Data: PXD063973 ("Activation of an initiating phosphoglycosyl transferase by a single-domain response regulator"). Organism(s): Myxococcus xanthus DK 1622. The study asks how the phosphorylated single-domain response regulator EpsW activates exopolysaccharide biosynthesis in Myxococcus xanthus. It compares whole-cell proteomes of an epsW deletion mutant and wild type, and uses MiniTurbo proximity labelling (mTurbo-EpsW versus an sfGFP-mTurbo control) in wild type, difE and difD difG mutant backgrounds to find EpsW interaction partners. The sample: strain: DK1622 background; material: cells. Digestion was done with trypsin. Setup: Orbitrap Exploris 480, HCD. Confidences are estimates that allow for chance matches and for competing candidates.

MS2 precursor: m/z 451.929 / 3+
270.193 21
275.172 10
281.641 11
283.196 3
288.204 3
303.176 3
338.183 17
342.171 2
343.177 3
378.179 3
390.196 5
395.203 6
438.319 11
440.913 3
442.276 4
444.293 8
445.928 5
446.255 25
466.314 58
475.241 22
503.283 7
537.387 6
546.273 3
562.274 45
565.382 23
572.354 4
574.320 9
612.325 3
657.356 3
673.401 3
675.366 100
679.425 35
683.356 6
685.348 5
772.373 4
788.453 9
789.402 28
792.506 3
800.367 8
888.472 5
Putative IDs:
  RIPVVNLSHYR (confidence 99%)
Modified residues: none
Molecular formula: C61H100N20O15
Calculated monoisotopic mass: 1352.7677 Da
Intensity explained: 62%
Bonds covered: 7 of 10
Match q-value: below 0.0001
Neutral mass: 1352.765 Da
Residues the ladder does not order: R1-I2, P3-V4, Y10-R11
Fragment ions: 338.183 is y2 +YR, 475.241 is y3 +H, 562.274 is y4 +S, 281.641 is y4++, 789.402 is y6 +NL, 395.203 is y6++, 888.472 is y7 +V, 270.193 is b2 +RI, 466.314 is b4 +PV, 565.382 is b5 +V, 283.196 is b5++, 679.425 is b6 +N, 792.506 is b7 +L, 772.373 is y6-NH3, 438.319 is a4, 537.387 is a5, 445.928 is precursor-H2O+++, 446.255 is precursor-NH3+++